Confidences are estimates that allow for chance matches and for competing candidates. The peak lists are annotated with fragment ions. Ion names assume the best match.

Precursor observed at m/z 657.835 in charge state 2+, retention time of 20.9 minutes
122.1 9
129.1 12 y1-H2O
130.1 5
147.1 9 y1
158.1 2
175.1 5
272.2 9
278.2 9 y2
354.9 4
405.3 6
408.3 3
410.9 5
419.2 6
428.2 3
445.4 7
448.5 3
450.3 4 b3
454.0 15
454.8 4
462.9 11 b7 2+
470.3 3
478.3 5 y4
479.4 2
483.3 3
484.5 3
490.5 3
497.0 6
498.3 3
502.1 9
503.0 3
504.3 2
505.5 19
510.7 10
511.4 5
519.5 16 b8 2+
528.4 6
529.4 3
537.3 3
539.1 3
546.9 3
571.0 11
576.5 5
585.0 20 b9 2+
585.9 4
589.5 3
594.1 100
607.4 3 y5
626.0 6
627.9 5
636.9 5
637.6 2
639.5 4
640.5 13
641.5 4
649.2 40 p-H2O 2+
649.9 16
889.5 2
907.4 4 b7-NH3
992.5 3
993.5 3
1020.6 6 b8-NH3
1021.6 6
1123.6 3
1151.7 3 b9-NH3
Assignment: HRREEESLMK
Posterior probability: 0.99
Modifications: none | Calculated mass: 1313.6510 Da | Explained intensity: 28% | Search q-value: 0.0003 | Taxon: Trypanosoma brucei | Neutral mass: 1313.655 Da | Order not fixed by the main ion series: H1-R3

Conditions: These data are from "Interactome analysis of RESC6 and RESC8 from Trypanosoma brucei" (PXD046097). The sample under study is from Trypanosoma brucei. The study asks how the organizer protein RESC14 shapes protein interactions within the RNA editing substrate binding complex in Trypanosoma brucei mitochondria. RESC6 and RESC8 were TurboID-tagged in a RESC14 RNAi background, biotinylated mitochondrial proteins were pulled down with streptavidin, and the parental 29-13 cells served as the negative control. Conditions of this sample: strain: procyclic form 29-13; material: mitochondrial extract; extract: streptavidin pulldown of biotinylated proteins; genotype: RESC6-TurboID, RESC14 RNAi. Digestion protease: trypsin. Tandem mass spectra were obtained on Orbitrap Fusion Lumos by means of HCD fragmentation. Fragment m/z values are accurate only to about 0.5.